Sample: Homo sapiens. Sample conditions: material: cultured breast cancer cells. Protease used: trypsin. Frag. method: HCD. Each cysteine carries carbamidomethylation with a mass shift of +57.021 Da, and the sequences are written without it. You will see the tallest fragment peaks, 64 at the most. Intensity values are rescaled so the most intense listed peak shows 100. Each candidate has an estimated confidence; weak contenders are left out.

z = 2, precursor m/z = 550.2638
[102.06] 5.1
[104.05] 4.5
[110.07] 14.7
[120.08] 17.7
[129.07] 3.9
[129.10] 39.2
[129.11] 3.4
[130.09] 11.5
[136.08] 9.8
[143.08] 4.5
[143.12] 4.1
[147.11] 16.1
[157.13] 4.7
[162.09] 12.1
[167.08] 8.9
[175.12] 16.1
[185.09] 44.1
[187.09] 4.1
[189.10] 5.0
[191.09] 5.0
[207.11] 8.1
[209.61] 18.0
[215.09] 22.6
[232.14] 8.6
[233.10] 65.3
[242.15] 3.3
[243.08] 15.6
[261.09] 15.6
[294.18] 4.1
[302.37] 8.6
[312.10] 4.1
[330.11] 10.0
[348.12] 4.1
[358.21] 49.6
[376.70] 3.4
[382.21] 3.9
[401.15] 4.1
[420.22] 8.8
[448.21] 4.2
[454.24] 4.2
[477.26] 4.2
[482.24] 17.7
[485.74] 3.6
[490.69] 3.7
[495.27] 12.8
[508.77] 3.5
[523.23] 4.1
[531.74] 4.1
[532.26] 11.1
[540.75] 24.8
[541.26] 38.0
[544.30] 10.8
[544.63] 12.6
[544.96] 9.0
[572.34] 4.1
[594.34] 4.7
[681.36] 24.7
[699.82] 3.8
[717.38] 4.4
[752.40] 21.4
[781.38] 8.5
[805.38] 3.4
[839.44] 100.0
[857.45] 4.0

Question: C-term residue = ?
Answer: Residue: lysine (K).

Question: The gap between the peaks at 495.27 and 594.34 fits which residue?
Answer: The distance between the peaks is 99.07, which fits the residue mass of valine (V), 99.07.

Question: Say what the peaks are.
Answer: 147.11 -> y1 +K, 358.21 -> y3 +PN, 495.27 -> y4 +H, 594.34 -> y5 +V, 681.36 -> y6 +S, 752.40 -> y7 +A, 376.70 -> y7++, 839.44 -> y8 +S, 420.22 -> y8++, 485.74 -> y9++ +M, 261.09 -> b2 +[Acetyl]-SM, 348.12 -> b3 +S, 129.10 -> y1-H2O, 130.09 -> y1-NH3, 477.26 -> y4-H2O, 243.08 -> b2-H2O, 330.11 -> b3-H2O, 401.15 -> b4-H2O, 102.06 -> a1, 233.10 -> a2, 541.26 -> prec-H2O++, 104.05 -> imm(M), 110.07 -> imm(H)

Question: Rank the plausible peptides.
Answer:
- [Acetyl]-SMSASVHPNK [99%]